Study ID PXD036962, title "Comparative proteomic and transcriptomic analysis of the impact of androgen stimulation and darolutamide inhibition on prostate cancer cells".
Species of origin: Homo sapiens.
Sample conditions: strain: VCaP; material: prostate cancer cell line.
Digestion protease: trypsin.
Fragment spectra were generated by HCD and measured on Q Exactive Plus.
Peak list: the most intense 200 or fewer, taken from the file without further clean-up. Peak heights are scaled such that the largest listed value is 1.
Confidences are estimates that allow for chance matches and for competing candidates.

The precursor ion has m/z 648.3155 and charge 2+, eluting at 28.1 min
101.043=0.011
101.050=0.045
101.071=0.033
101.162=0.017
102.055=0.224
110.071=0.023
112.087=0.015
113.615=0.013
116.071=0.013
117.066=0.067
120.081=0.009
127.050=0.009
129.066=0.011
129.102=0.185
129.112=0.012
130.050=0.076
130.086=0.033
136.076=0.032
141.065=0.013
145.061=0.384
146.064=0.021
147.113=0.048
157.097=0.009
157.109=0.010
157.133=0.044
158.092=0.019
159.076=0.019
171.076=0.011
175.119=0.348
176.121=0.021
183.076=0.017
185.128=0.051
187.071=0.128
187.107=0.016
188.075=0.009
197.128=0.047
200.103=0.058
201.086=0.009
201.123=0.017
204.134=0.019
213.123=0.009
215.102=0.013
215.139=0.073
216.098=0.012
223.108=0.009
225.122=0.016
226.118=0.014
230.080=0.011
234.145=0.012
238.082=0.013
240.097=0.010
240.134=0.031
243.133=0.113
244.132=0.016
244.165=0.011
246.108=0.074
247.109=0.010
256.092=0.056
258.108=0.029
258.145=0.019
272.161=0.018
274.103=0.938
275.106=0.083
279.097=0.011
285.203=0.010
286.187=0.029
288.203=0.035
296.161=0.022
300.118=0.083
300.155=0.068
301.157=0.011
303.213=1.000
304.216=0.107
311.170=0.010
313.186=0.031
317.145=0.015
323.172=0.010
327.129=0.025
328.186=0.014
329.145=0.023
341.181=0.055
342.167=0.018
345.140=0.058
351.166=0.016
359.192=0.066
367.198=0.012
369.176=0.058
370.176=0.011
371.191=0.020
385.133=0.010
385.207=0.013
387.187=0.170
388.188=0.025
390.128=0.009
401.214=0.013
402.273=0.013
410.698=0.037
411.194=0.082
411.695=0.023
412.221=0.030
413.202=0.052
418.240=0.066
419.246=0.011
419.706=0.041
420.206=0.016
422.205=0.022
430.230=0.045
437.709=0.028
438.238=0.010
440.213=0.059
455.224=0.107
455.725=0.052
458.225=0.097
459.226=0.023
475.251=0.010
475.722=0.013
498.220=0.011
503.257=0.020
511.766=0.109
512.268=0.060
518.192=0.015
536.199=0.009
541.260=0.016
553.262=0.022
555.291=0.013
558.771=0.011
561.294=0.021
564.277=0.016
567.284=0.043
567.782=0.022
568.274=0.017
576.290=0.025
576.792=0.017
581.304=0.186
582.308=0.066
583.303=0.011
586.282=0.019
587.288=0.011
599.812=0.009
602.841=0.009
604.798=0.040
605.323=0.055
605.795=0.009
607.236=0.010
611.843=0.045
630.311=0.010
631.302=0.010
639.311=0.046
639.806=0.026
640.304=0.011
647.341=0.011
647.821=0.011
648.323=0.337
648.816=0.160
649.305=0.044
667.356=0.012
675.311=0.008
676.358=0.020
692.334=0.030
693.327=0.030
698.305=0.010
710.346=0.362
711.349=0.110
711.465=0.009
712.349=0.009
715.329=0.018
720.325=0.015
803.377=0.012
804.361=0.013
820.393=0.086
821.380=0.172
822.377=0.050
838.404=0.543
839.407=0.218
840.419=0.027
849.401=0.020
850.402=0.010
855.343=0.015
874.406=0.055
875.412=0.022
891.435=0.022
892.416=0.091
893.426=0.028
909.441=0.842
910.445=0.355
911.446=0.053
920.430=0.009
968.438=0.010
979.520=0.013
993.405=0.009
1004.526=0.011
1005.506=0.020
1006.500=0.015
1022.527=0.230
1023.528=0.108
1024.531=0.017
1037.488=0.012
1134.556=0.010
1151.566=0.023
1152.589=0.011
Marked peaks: y1+ at 175.119; y2+ at 303.213; y3+ at 418.240; y4+ at 581.304; y5+ at 710.346; y6+ at 838.404; y6++ at 419.706; y7+ at 909.441; y7++ at 455.224; y8+ at 1022.527; y8++ at 511.766; y9+ at 1151.566; y9++ at 576.290; y10++ at 604.798; b2+ at 145.061; b3+ at 274.103; b4+ at 387.187; b5+ at 458.225; b6+ at 586.282; b7+ at 715.329; y1-H2O+ at 157.109; y1-NH3+ at 158.092; y2-H2O+ at 285.203; y2-NH3+ at 286.187; y3-NH3+ at 401.214; y4-NH3+ at 564.277; y5-H2O+ at 692.334; y6-H2O+ at 820.393; y6-NH3+ at 821.380; y6-H2O++ at 410.698; y6-NH3++ at 411.194; y7-H2O+ at 891.435; y7-NH3+ at 892.416; y8-NH3+ at 1005.506; y8-NH3++ at 503.257; y9-H2O++ at 567.284; b2-H2O+ at 127.050; b3-H2O+ at 256.092; b4-H2O+ at 369.176; b5-H2O+ at 440.213; b6-H2O+ at 568.274; b7-NH3+ at 698.305; a2+ at 117.066; a3+ at 246.108; a4+ at 359.192; a5+ at 430.230; prec-H2O++ at 639.311; int LA-CO at 157.133; int GE-CO at 159.076; int LA at 185.128; int GE at 187.071; int AQ at 200.103; int EL-CO at 215.139; int EL-H2O at 225.122; int QE-H2O at 240.097; int EL at 243.133; int QE at 258.108; int YD at 279.097; int GEL at 300.155; int LAQ at 313.186; int AQE at 329.145; int GELA at 371.191; int QEYD at 536.199; immonium Q at 101.071; immonium E at 102.055; immonium R-NH3 at 112.087; immonium R at 129.112; immonium Y at 136.076; b2+ M+1 at 146.064; y1+ M+1 at 176.121; int GE M+1 at 188.075; a3+ M+1 at 247.109; b3+ M+1 at 275.106; int GEL M+1 at 301.157; y2+ M+1 at 304.216; b4-H2O+ M+1 at 370.176; b4+ M+1 at 388.188; y6-NH3++ M+1 at 411.695; y3+ M+1 at 419.246; y6++ M+1 at 420.206; y7++ M+1 at 455.725; b5+ M+1 at 459.226; y8++ M+1 at 512.268; y9-H2O++ M+1 at 567.782; y9++ M+1 at 576.792; y4+ M+1 at 582.308; b6+ M+1 at 587.288; y5+ M+1 at 711.349; y5+ M+2 at 712.349; y6-NH3+ M+1 at 822.377; y6+ M+1 at 839.407; y7-NH3+ M+1 at 893.426; y7+ M+1 at 910.445; y7+ M+2 at 911.446; y8+ M+1 at 1023.528; y8+ M+2 at 1024.531
Best candidate: SGELAQEYDKR (confidence 99%)
Modifications: none; Calculated mass: 1294.6153 Da; Share of listed intensity explained: 78%; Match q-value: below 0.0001; Protein: Structural maintenance of chromosomes protein 1A (SMC1A, Q14683); Location: 161-171; Organism: Homo sapiens; Neutral mass: 1294.616 Da; Residues the ladder does not order: none